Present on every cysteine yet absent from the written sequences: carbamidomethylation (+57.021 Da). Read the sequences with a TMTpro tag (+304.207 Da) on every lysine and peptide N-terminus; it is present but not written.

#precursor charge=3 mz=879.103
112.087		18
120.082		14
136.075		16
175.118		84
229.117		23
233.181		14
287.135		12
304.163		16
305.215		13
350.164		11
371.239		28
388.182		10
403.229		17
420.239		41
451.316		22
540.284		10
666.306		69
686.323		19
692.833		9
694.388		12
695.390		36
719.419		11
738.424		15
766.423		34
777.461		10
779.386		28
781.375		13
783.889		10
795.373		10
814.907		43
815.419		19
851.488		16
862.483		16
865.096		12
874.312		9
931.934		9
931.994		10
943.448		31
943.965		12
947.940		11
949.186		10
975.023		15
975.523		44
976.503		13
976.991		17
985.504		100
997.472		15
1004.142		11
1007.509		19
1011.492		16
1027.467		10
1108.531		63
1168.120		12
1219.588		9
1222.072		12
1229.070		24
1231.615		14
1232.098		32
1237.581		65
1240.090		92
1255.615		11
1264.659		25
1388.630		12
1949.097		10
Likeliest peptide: DMDLVEVNEAFAPQYLAVER plus a sodium ion in place of a proton (+21.982 Da), site not determined
Estimated confidence: tentative
Precursor neutral mass: 2634.287 Da
Fragment annotation:
112.087		18 <immonium R-NH3>
120.082		14 <immonium F>
136.075		16 <immonium Y>
175.118		84 <y1>
229.117		23 <int. DL>
233.181		14 <?>
287.135		12 <y2-NH3>
304.163		16 <y2>
305.215		13 <intact tag>
350.164		11 <?>
371.239		28 <?>
388.182		10 <?>
403.229		17 <y3>
420.239		41 <b1>
451.316		22 <?>
540.284		10 <?>
666.306		69 <b3>
686.323		19 <?>
692.833		9 <?>
694.388		12 <?>
695.390		36 <?>
719.419		11 <?>
738.424		15 <?>
766.423		34 <?>
777.461		10 <?>
779.386		28 <b4>
781.375		13 <?>
783.889		10 <?>
795.373		10 <?>
814.907		43 <y14++>
815.419		19 <?>
851.488		16 <?>
862.483		16 <?>
865.096		12 <?>
874.312		9 <?>
931.934		9 <?>
931.994		10 <?>
943.448		31 <?>
943.965		12 <?>
947.940		11 <?>
949.186		10 <?>
975.023		15 <?>
975.523		44 <y8>
976.503		13 <y17-H2O++>
976.991		17 <y17-NH3++>
985.504		100 <y17++>
997.472		15 <?>
1004.142		11 <?>
1007.509		19 <b6>
1011.492		16 <?>
1027.467		10 <?>
1108.531		63 <y19++>
1168.120		12 <?>
1219.588		9 <?>
1222.072		12 <?>
1229.070		24 <?>
1231.615		14 <?>
1232.098		32 <?>
1237.581		65 <?>
1240.090		92 <?>
1255.615		11 <?>
1264.659		25 <y11>
1388.630		12 <?>
1949.097		10 <?>

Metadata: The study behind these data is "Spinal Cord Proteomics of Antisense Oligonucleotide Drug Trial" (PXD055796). Species sampled: Homo sapiens. Conditions of this sample: run type: fraction series; material: spinal cord tissue; extract: high-pH reversed-phase peptide fraction; fraction: 60. The protease used was trypsin. Instrument used: Orbitrap Astral. Fragmentation used: HCD.